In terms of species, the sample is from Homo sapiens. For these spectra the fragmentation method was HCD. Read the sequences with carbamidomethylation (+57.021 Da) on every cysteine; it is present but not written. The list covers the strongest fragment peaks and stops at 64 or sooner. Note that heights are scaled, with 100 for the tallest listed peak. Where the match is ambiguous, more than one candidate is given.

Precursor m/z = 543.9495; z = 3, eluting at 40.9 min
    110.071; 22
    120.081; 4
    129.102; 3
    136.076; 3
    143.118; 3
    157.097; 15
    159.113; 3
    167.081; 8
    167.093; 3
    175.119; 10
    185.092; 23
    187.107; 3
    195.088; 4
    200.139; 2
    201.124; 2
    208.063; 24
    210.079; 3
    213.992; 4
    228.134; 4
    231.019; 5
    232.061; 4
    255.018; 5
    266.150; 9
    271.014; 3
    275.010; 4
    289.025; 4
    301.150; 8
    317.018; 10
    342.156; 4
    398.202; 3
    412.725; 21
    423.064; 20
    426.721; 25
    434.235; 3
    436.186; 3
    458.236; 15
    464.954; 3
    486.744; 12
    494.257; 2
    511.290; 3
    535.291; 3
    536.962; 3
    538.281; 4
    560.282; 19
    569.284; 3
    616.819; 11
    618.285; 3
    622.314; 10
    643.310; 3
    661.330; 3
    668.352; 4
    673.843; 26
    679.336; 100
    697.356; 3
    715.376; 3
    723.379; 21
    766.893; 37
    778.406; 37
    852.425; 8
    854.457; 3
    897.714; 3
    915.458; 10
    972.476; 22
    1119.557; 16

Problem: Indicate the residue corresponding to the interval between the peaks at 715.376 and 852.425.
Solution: Subtraction gives 137.049, which matches the residue mass of histidine (H) (137.059).

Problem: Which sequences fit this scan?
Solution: PSVNLFGHVGSTTASR
Reliability: 99%

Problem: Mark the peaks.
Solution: 110.071: imm H, 120.081: imm F, 157.097: a2, 159.113: int(SV-CO), 167.081: b2-H2O, 167.093: int(GH-CO), 175.119: y1, 185.092: b2, 187.107: int(SV), 195.088: int(GH), 200.139: int(NL-CO), 228.134: int(NL), 266.150: b3-H2O, 301.150: int(SVN), 342.156: int(FGH), 398.202: b4, 426.721: b8++, 434.235: y4, 458.236: y9++, 486.744: y10++, 494.257: b5-NH3, 511.290: b5, 535.291: y5, 538.281: prec-NH3+++, 560.282: y11++, 616.819: y12++, 622.314: y6, 661.330: y7-H2O, 673.843: y13++, 679.336: y7, 697.356: b7-H2O, 715.376: b7, 723.379: y14++, 766.893: y15++, 778.406: y8, 852.425: b8, 915.458: y9, 972.476: y10, 1119.557: y11